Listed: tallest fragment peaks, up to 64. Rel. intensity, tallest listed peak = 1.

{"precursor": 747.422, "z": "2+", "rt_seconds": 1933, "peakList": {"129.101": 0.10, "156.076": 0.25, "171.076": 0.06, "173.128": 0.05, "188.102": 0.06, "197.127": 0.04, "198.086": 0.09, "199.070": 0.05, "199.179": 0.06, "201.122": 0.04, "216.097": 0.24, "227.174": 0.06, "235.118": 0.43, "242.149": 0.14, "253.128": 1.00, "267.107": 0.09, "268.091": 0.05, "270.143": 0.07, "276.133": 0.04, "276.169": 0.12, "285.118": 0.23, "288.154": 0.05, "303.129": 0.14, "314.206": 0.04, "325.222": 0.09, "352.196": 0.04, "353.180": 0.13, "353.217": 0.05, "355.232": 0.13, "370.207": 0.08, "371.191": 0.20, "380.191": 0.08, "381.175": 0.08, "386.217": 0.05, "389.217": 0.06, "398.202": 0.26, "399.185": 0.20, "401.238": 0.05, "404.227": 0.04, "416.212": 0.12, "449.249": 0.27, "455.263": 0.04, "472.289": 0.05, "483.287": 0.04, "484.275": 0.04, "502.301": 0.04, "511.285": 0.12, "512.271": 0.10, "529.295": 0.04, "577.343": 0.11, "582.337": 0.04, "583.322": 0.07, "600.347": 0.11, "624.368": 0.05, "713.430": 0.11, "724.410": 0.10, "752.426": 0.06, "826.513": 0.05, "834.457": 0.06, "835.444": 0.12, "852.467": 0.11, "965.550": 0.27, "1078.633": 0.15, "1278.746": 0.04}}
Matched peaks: y2 at 253.128, y2-H2O at 235.118, y4 at 449.249, y8 at 965.550, b4-H2O at 398.202, y1 at 156.076, b2 at 216.097, b3-H2O at 285.118, b4-NH3 at 399.185, y9 at 1078.633, internal IQ at 242.149, b3 at 303.129, internal IIQ at 355.232, b5-H2O at 511.285, y7-NH3 at 835.444, b4 at 416.212, internal FK at 276.169, y7 at 852.467, y5 at 577.343, y6 at 724.410, b5-NH3 at 512.271, internal KPV at 325.222, b2-H2O at 198.086, internal SSI-H2O at 270.143, a2 at 188.102, internal IQF at 389.217, b7-H2O at 752.426, internal II-CO at 199.179, internal II at 227.174, b6-H2O at 624.368, internal SI-CO at 173.128, internal FKPV at 472.289, internal SSII at 401.238, b2-NH3 at 199.070, internal SSI at 288.154, internal SII at 314.206, b5 at 529.295, y3 at 352.196, y11 at 1278.746, internal QF at 276.133, internal PV at 197.127, internal QFK at 404.227, internal IIQF at 502.301, internal SI at 201.122
Proposed sequence: QSSIIIQFKPVPH
Confidence: confident
Modified residues: none
Explained intensity: 79%
Backbone bonds with an ion: 11 of 12
Organism: Flavobacterium johnsoniae
Observed mass: 1492.829 Da

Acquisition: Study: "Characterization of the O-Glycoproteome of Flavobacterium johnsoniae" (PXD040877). The origin of the sample is Flavobacterium johnsoniae UW101. Sample details: strain: UW101; material: soluble fraction; extract: SDS-PAGE gel bands, trypsin digest. Proteins were digested with trypsin. Data were collected on Orbitrap Fusion Lumos.